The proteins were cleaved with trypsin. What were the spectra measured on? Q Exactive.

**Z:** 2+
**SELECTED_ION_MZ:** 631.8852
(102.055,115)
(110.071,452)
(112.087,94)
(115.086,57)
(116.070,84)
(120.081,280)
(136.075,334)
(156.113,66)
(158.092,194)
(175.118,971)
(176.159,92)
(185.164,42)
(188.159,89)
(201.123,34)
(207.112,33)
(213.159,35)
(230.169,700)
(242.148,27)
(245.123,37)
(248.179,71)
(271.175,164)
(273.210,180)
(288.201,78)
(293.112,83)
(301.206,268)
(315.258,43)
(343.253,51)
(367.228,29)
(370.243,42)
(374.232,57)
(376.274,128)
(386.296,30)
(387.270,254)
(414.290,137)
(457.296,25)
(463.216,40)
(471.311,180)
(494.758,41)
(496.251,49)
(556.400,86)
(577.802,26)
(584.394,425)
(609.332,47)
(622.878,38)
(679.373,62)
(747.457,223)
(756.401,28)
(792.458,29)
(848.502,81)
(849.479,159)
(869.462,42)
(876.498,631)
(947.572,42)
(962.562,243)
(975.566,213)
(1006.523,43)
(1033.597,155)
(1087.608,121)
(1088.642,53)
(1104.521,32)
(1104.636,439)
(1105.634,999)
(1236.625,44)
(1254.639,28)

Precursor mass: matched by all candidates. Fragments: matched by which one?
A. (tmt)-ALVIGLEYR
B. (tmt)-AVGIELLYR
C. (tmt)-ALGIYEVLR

C, sequence (tmt)-ALGIYEVLR.

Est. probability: 0.99
Assignments: 102.06 is E immonium, 112.09 is R-NH3 immonium, 136.08 is Y immonium, 158.09 is y1-NH3, 175.12 is y1, 185.16 is internal VL-CO, 213.16 is internal VL, 230.17 is cleaved tag, 271.18 is y2-NH3, 273.21 is a1, 288.20 is y2, 293.11 is internal YE, 301.21 is b1, 370.24 is y3-NH3, 386.30 is a2, 387.27 is y3, 414.29 is b2, 463.22 is internal GIYE, 471.31 is b3, 556.40 is a4, 584.39 is b4, 622.88 is precursor-H2O++, 679.37 is y5, 747.46 is b5, 792.46 is y6, 848.50 is a6, 849.48 is y7, 876.50 is b6, 947.57 is a7, 962.56 is y8, 975.57 is b7, 1088.64 is b8